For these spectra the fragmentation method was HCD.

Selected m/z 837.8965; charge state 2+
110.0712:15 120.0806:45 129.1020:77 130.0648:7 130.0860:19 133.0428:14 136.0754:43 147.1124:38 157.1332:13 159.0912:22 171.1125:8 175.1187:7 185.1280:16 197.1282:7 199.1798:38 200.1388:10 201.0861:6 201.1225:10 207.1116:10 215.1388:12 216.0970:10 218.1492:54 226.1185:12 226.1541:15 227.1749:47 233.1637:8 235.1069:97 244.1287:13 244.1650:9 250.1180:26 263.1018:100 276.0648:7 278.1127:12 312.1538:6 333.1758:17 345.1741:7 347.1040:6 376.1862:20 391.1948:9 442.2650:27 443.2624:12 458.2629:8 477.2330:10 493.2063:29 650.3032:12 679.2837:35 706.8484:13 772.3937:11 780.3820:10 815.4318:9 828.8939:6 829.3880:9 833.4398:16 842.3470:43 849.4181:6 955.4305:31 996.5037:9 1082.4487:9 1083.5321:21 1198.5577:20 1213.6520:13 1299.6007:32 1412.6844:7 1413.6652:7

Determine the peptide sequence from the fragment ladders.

Precursor m/z = 837.8965, charge = 2+, neutral mass = 1673.778 Da.

y ladder, read from the C-terminal end, beginning with water plus a proton (19.018):
y1 147.1124: +128.0946 = K
y2 218.1492: +71.0368 = A
y3 333.1758: +115.0266 = D
y4 493.2063: +160.0305 = C(+57.02)
y5 679.2837: +186.0774 = W
y6 842.3470: +163.0633 = Y
y7 955.4305: +113.0835 = L/I
y8 1083.5321: +128.1016 = K
y9 1198.5577: +115.0256 = D
y10 1299.6007: +101.0430 = T
y11 1412.6844: +113.0837 = L/I
From the last y ion up to MH+: 262.10 = tentatively D + F, order unknown

Reading the b ions from the N-terminus, with a proton (1.007) as the start:
b2 263.1018: +262.0945 = tentatively D + F, or M + M, order unknown
b3 376.1862: +113.0844 = L/I
b4 477.2330: +101.0468 = T
b(n) 833.4398: +356.2068 = a gap, not read here
b(n) 996.5037: +163.0639 = Y

Reading, N- to C-terminus: <gap 262.0945>LTDKLYWC[+57.0215]DAK (unresolved stretches are given as masses). I and L are not distinguished.

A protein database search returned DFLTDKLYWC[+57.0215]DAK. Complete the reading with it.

- DF: calculated 262.095, observed 262.0945
The peptide's calculated mass is 1673.776 Da.

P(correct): 99%
Explained peaks: 147.11 (y1+), 218.15 (y2+), 333.18 (y3+), 493.21 (y4+), 679.28 (y5+), 842.35 (y6+), 955.43 (y7+), 1083.53 (y8+), 1198.56 (y9+), 1299.60 (y10+), 650.30 (y10++), 1412.68 (y11+), 706.85 (y11++), 780.38 (y12++), 263.10 (b2+), 376.19 (b3+), 477.23 (b4+), 833.44 (b7+), 996.50 (b8+), 129.10 (y1-H2O+), 130.09 (y1-NH3+), 200.14 (y2-H2O+), 201.12 (y2-NH3+), 815.43 (b7-H2O+), 235.11 (a2+), 828.89 (prec-H2O++), 829.39 (prec-NH3++), 197.13 (internal LT-H2O), 215.14 (internal LT), 244.13 (internal DK), 276.06 (internal C[+57.0215]D), 345.17 (internal TDK), 347.10 (internal C[+57.0215]DA), 458.26 (internal LTDK), 120.08 (immonium F), 133.04 (immonium C(cam)), 136.08 (immonium Y), 159.09 (immonium W)